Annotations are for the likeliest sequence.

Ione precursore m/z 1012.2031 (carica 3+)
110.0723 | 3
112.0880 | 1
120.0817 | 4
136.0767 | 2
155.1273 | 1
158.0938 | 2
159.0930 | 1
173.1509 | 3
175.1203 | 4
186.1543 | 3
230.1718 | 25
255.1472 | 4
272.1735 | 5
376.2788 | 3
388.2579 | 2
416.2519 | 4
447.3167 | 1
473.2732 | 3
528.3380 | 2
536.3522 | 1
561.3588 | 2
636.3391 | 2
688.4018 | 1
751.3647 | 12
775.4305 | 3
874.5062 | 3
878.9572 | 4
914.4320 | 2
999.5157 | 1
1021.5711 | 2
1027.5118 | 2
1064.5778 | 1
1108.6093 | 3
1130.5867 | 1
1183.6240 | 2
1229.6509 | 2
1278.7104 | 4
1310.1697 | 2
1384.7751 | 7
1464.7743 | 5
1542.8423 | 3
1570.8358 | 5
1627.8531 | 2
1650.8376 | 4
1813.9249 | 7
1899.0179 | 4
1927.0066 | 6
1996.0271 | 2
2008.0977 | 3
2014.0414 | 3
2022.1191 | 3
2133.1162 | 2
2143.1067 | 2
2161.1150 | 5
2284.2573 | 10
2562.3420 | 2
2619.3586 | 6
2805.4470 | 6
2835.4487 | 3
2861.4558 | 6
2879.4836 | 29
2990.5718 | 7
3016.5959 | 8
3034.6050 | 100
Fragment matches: 175.1203: y1 +R; 272.1735: y2 +P; 688.4018: y6; 775.4305: y7 +S; 874.5062: y8 +V; 1021.5711: y9 +F; 1108.6093: y10 +S; 1278.7104: y12 +GI; 1464.7743: y14 +GE; 1650.8376: y16 +GE; 2008.0977: y17 +K[TMT6plex]; 2284.2573: y19 +YL; 2562.3420: y21 +YD; 2619.3586: y22 +G; 416.2519: b1 +[TMT6plex]-W; 473.2732: b2 +G; 636.3391: b3 +Y; 751.3647: b4 +D; 914.4320: b5 +Y; 1027.5118: b6 +L; 1384.7751: b7 +K[TMT6plex]; 1570.8358: b9 +GE; 1627.8531: b10 +G; 878.9572: b11 2+ +E; 1813.9249: b12 +G; 1927.0066: b13 +I; 2014.0414: b14 +S; 2161.1150: b15 +F; 1130.5867: b16 2+ +V; 158.0938: y1-NH3; 255.1472: y2-NH3; 1996.0271: b14-H2O; 2143.1067: b15-H2O; 388.2579: a1; 999.5157: a6; 1542.8423: a9; 1899.0179: a13; 2133.1162: a15; 3034.6050: prec; 112.0880: imm R-NH3; 120.0817: imm F; 136.0767: imm Y; 159.0930: imm W; 230.1718: intact tag
Putative peptide: [TMT6plex]-WGYDYLK[TMT6plex]GEGEGISFVSTLTTPR [confident]
Modifications: a TMT 6/10/11-plex tag on the N-terminus and a TMT 6/10/11-plex tag on K7
Chemical formula: C134[13C]8H214N30[15N]2O41
Theoretical neutral mass: 3033.5853 Da
Mass error: +0.7 ppm
Intensity explained: 76%
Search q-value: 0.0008
Species: Cupriavidus necator

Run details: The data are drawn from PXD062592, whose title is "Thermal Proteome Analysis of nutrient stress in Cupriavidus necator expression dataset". The sample was obtained from Cupriavidus necator H16. Conditions of this sample: strain: H16; material: cells. Digestion of the proteins employed trypsin. The data come from Q Exactive. These are deconvoluted peaks, so an ion of higher charge, the precursor included, can appear at its 1+ m/z.